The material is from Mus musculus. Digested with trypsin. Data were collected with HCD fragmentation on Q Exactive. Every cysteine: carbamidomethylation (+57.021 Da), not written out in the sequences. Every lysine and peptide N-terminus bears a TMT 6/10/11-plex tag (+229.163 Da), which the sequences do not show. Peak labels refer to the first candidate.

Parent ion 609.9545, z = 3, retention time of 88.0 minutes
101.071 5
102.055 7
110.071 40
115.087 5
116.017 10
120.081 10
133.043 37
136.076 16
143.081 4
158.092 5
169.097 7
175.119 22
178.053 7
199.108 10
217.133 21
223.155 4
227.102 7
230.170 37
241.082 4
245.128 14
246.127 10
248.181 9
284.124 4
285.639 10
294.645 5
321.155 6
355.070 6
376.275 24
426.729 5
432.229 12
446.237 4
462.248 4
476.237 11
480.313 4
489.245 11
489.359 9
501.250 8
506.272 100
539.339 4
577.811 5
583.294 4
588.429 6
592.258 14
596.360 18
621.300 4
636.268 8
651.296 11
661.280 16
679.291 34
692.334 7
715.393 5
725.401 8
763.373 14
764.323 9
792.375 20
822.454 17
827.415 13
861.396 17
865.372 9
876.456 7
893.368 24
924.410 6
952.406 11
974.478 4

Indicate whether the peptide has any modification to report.
No reportable modification.

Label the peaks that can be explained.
{"y1": 175.119, "y4": 506.272, "y5": 621.300, "y6": 692.334, "y7": 763.373, "y8": 876.456, "b2": 432.229, "b3": 592.258, "b4": 679.291, "b5": 792.375, "b6": 952.406, "y1-NH3": 158.092, "y2-NH3": 321.155, "y4-NH3": 489.245, "y4-NH3++": 245.128, "b4-H2O": 661.280, "a4": 651.296, "a6": 924.410, "internal-ADP": 284.124, "immonium C(cam)": 133.043, "immonium Y": 136.076, "tag ion": 230.170}

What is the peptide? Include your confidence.
SDCSLCLAADPAYR [99%]

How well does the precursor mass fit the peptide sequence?
That is an error of -4.2 ppm, since the calculated m/z is 609.9571.

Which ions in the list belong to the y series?
y1, y4, y5, y6, y7 and y8.

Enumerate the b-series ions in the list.
b2, b3, b4, b5 and b6.

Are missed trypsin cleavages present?
Count: 0.